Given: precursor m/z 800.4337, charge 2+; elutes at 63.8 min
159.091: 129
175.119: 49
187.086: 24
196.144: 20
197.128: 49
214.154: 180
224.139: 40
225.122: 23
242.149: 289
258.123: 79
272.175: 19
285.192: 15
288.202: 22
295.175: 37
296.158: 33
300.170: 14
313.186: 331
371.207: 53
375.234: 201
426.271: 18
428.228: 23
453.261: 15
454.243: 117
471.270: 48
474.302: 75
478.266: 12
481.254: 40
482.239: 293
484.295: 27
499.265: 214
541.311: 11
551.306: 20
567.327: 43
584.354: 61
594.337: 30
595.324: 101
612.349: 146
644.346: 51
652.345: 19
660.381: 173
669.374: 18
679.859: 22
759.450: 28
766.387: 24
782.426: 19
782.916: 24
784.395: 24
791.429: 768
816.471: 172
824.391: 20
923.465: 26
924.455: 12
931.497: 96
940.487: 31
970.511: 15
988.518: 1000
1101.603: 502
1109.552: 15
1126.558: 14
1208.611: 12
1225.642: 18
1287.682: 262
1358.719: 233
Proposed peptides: {"QLAWIGDGVWVSIR": "confident, 99%"}
Calculated monoisotopic mass: 1598.8569 Da; Precursor mass error: -2.5 ppm; Bond coverage: 12 of 13; Protein: C-Jun-amino-terminal kinase-interacting protein 3 (MAPK8IP3, Q9UPT6); Protein positions: 1093-1106; Protein's organism: Homo sapiens; Neutral mass: 1598.853 Da
Assigned peaks:
imm. W 159.091
y1 175.119
a2 214.154
b2-H2O 224.139
b2-NH3 225.122
b2 242.149
internal AW 258.123
internal WI-CO 272.175
a3 285.192
y2 288.202
b3-H2O 295.175
b3-NH3 296.158
internal WI 300.170
b3 313.186
internal LAW 371.207
y3 375.234
internal AWIG 428.228
a4 471.270
y4 474.302
b4-H2O 481.254
b4-NH3 482.239
b4 499.265
y10++ 551.306
a5 584.354
b5-H2O 594.337
b5-NH3 595.324
b5 612.349
y11++ 644.346
b6-NH3 652.345
y5 660.381
b6 669.374
y12++ 679.859
y6 759.450
b7-H2O 766.387
b7 784.395
precursor-H2O++ 791.429
y7 816.471
b8-NH3 824.391
b9-NH3 923.465
y8 931.497
b9 940.487
y9-H2O 970.511
y9 988.518
y10 1101.603
b10 1126.558
b11-NH3 1208.611
b11 1225.642
y11 1287.682
y12 1358.719

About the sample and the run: Source organism: Homo sapiens. Protease for the digest: trypsin. MS/MS fragmentation: HCD.